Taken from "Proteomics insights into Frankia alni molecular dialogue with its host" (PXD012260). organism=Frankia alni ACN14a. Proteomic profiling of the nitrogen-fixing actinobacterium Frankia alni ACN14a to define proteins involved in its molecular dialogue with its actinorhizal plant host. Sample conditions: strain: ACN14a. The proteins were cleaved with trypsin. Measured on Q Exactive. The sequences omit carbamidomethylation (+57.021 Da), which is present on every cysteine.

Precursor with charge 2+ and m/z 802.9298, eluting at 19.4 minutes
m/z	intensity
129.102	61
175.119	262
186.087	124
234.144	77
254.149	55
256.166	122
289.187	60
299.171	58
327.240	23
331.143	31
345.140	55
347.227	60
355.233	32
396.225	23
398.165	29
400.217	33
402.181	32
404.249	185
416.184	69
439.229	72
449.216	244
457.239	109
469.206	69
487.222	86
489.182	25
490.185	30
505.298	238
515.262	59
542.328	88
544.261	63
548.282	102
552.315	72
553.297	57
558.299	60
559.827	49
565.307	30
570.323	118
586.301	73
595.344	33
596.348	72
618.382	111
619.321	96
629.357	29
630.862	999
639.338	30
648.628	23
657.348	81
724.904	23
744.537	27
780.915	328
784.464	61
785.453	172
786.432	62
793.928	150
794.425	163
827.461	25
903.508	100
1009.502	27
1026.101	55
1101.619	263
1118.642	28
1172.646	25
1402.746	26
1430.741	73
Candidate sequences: {"TGADAAPTPARPAPGVR": 0.90}
Modifications: none | Calculated monoisotopic mass: 1603.8431 Da | Intensity explained: 41% | Cleavages seen: 5 of 16 | Protein match: Membrane protein insertase YidC (FRAAL6881, Q0RAN7) | Location: 276-292 | Order not shown by the fragments: T1-D4, P7-R11, P12-V16
Labelled peaks:
630.862 y13 2+
1101.619 y11-NH3
175.119 y1
794.425 p-NH3 2+
793.928 p-H2O 2+
903.508 y9-NH3
1430.741 b16
596.348 y6
469.206 b6-H2O
345.140 b4
254.149 int(PGV)
559.827 y11 2+
595.344 y12 2+
398.165 b5-H2O
1118.642 y11
1009.502 b11
1402.746 a16
1172.646 y12-NH3